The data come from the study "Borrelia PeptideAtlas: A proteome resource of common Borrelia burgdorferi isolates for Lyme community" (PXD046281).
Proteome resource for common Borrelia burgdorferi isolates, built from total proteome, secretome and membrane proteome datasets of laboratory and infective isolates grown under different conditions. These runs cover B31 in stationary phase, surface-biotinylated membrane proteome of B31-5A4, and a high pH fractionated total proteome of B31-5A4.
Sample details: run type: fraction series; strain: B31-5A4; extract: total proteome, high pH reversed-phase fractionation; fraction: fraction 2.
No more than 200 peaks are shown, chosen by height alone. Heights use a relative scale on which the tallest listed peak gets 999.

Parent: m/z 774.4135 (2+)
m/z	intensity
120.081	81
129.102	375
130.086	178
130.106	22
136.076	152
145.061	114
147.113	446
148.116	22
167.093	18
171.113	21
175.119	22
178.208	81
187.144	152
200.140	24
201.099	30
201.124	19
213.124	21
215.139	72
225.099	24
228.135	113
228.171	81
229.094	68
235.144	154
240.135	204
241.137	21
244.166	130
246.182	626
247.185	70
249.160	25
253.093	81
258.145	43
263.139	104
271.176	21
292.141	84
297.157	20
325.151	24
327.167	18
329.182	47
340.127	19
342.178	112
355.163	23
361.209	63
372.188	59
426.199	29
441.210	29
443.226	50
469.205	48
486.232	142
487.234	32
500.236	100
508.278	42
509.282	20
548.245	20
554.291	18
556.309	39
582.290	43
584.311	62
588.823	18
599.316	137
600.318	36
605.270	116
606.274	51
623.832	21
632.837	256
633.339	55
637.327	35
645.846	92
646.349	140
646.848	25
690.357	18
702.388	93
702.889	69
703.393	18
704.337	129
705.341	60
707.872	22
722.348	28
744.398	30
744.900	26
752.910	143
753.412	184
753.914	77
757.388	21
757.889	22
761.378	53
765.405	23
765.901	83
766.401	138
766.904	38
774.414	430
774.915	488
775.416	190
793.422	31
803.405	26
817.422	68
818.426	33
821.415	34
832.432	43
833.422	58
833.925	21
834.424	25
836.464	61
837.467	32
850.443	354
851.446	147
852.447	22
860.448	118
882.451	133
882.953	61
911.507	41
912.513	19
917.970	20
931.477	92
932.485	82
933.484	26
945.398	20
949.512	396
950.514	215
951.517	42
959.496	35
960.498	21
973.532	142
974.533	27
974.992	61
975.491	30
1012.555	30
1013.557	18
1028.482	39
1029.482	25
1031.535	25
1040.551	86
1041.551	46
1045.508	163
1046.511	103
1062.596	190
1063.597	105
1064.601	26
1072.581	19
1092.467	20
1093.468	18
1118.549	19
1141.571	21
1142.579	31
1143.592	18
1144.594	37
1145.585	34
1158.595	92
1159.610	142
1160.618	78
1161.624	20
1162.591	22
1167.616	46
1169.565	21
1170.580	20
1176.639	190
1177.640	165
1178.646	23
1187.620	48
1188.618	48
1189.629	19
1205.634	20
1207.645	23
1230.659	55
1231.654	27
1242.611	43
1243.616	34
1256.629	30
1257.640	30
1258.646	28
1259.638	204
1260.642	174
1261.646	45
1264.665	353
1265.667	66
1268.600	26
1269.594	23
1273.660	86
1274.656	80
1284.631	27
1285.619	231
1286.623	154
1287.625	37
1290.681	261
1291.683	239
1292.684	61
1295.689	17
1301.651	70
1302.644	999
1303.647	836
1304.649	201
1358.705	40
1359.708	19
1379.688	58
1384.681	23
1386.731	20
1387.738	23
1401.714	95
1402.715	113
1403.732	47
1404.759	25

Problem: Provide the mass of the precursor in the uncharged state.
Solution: Result 1546.812 Da; calc: (m/z − 1.00728) × 2.

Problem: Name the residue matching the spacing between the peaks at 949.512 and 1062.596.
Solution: Subtraction gives 113.084, which matches the residue mass of leucine or isoleucine (L/I) (113.084).

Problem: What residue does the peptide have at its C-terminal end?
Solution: Residue: lysine (K).

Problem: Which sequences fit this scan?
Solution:
1) [+42.0106]-TIN[+0.9840]NLVGREFDVK | 90%

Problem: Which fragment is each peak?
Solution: y1 = 147.113 | y2 = 246.182 | y3 = 361.209 | y4 = 508.278 | y5 = 637.327 | y6 = 793.422 | y7 = 850.443 | y8 = 949.512 | y9 = 1062.596 | y10 = 1176.639 | y10^2+ = 588.823 | y11^2+ = 646.349 | y12 = 1404.759 | b3 = 372.188 | b4 = 486.232 | b5 = 599.316 | b8 = 911.507 | b9 = 1040.551 | b10 = 1187.620 | b11 = 1302.644 | b12 = 1401.714 | y1-H2O = 129.102 | y1-NH3 = 130.086 | y2-H2O = 228.171 | y7-H2O = 832.432 | y7-NH3 = 833.422 | y8-H2O = 931.477 | y10-H2O = 1158.595 | y10-NH3 = 1159.610 | y11-H2O = 1273.660 | y12-H2O = 1386.731 | y12-NH3 = 1387.738 | b3-NH3 = 355.163 | b4-NH3 = 469.205 | b5-NH3 = 582.290 | b10-H2O = 1169.565 | b11-H2O = 1284.631 | b11-NH3 = 1285.619 | b12-NH3 = 1384.681 | a9 = 1012.555 | a11 = 1274.656 | precursor-H2O^2+ = 765.405 | precursor-NH3^2+ = 765.901 | precursor^2+ = 774.414 | int NL-CO = 200.140 | int NL = 228.135 | int REFD = 548.245 | immonium F = 120.081 | y1-H2O iso1 = 130.106 | y1 iso1 = 148.116 | y2 iso1 = 247.185 | b4 iso1 = 487.234 | y4 iso1 = 509.282 | b5 iso1 = 600.318 | y11^2+ iso1 = 646.848 | precursor-NH3^2+ iso1 = 766.401 | precursor-NH3^2+ iso2 = 766.904 | precursor^2+ iso1 = 774.915 | precursor^2+ iso2 = 775.416 | y7-NH3 iso1 = 834.424 | y7 iso1 = 851.446 | y7 iso2 = 852.447 | b8 iso1 = 912.513 | y8-H2O iso1 = 932.485 | y8-H2O iso2 = 933.484 | y8 iso1 = 950.514 | y8 iso2 = 951.517 | a9 iso1 = 1013.557 | b9 iso1 = 1041.551 | y9 iso1 = 1063.597 | y9 iso2 = 1064.601 | y10-NH3 iso1 = 1160.618 | y10-NH3 iso2 = 1161.624 | b10-H2O iso1 = 1170.580 | y10 iso1 = 1177.640 | y10 iso2 = 1178.646 | b10 iso1 = 1188.618 | b10 iso2 = 1189.629 | b11-NH3 iso1 = 1286.623 | b11-NH3 iso2 = 1287.625 | b11 iso1 = 1303.647 | b11 iso2 = 1304.649 | b12 iso1 = 1402.715 | b12 iso2 = 1403.732

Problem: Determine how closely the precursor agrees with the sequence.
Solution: The error is +8.6 ppm, given a calculated m/z of 774.4068.

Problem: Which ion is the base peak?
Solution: mz=1302.644; ion=b11; description=the first 11 residues (TINNLVGREFD), charge 1+